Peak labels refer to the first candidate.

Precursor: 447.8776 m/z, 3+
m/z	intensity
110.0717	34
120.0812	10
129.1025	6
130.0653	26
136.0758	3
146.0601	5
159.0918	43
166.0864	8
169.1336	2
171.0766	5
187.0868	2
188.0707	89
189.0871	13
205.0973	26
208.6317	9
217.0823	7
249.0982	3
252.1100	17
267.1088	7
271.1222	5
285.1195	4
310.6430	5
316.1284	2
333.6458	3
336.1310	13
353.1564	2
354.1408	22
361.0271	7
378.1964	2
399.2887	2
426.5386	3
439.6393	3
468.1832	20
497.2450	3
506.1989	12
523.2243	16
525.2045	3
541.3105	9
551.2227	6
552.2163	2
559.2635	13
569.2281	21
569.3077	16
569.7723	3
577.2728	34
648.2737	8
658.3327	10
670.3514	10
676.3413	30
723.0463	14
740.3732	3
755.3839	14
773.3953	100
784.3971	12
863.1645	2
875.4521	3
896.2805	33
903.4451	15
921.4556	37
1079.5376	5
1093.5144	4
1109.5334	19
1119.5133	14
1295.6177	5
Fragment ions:
* 110.0717 = immonium H
* 159.0918 = immonium W
* 187.0868 = y1-18
* 189.0871 = a2
* 205.0973 = y1
* 217.0823 = b2
* 249.0982 = internal-EH-18
* 252.1100 = internal-HN
* 267.1088 = internal-EH
* 285.1195 = b5^2+
* 316.1284 = y2-18
* 333.6458 = b6^2+
* 336.1310 = b3-18
* 353.1564 = internal-HNT
* 354.1408 = b3
* 378.1964 = y6-18^2+
* 468.1832 = b4
* 551.2227 = b5-18
* 559.2635 = y4-18
* 569.2281 = b5
* 569.3077 = internal-PVRSE
* 577.2728 = y4
* 648.2737 = b6-18
* 658.3327 = y5-18
* 676.3413 = y5
* 755.3839 = y6-18
* 773.3953 = y6
* 903.4451 = b8-18
* 921.4556 = b8
* 1119.5133 = b10-18
Shortlist:
* SEHNTPVRSEW: secure
Mods: none
Precursor error: +0.0 ppm
Protein match: Tyrosine-protein phosphatase non-receptor type 12 (PTPN12, Q05209)
Residues: 689-699
Organism: Homo sapiens
Precursor neutral mass: 1340.611 Da
Order taken from the database: S1-E2, S9-E10

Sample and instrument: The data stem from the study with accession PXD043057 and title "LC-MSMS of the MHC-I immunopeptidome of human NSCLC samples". Taxon: Homo sapiens. Recorded for this sample: material: lung tumor tissue; clinical group: non-small cell lung carcinoma; extract: MHC class I immunoprecipitation (W6/32), eluted peptides. Protease digestion: not performed. Tandem mass spectra were obtained on orbitrap.